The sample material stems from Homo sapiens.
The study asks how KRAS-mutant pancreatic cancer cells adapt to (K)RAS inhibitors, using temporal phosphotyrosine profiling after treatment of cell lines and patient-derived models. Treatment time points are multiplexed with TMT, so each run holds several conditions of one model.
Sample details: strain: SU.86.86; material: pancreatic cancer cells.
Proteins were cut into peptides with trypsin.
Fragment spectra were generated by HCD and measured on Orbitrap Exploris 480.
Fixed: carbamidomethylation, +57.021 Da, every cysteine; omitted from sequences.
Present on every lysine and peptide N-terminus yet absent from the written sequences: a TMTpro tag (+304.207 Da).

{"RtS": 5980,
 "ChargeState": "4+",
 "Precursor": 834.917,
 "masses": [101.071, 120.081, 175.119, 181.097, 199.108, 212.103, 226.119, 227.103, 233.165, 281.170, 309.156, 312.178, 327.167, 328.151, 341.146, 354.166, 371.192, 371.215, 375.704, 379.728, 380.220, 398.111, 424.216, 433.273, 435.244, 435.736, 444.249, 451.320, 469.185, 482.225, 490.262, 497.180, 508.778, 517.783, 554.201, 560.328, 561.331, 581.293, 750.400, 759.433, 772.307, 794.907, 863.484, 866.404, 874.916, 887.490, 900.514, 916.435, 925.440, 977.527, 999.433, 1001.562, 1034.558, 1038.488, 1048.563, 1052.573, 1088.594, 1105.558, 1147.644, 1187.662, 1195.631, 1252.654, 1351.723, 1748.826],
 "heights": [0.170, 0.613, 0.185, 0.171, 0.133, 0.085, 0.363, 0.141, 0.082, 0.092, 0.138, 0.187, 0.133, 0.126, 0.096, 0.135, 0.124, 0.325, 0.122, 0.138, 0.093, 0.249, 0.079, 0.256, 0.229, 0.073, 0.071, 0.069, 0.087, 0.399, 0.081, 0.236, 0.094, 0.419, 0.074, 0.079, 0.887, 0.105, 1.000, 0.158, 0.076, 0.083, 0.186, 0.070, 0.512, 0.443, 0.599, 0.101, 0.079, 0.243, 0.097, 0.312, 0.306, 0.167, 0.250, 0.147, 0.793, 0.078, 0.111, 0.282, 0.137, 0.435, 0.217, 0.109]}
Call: QQPTQFINPETPGY(ph)VGFANLPNQVHR
Posterior probability: 0.99
Formula: C141[13C]7H224N39[15N]2O45P
Calculated monoisotopic mass: 3335.6413 Da
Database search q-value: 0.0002
Protein match: Septin-2 (SEPTIN2, Q15019)
Position in protein: 4-29
Residues the ladder does not order: P3-T4, P9-E10, P12-Y14, P21-V24
Peak identities:
175.119 y1
312.178 y2
750.400 y6
375.704 y6^2
863.484 y7
977.527 y8
1048.563 y9
1195.631 y10
1252.654 y11
1351.723 y12
1748.826 y15
874.916 y15^2
925.440 y16^2
1038.488 y18^2
433.273 b1
561.331 b2
759.433 b4
887.490 b5
1034.558 b6
1147.644 b7
866.404 y15-NH3^2
916.435 y16-H2O^2
181.097 int(PT-H2O)
199.108 int(PT)
212.103 int(NP)
226.119 int(QP)
227.103 int(PE)
309.156 int(QPT-H2O)
327.167 int(QPT)
328.151 int(PET)
341.146 int(NPE)
398.111 int(PGY(ph))
482.225 int(PETPG)
490.262 int(TQFI)
497.180 int(PGY(ph)V)
554.201 int(PGY(ph)VG)
101.071 imm Q
120.081 imm F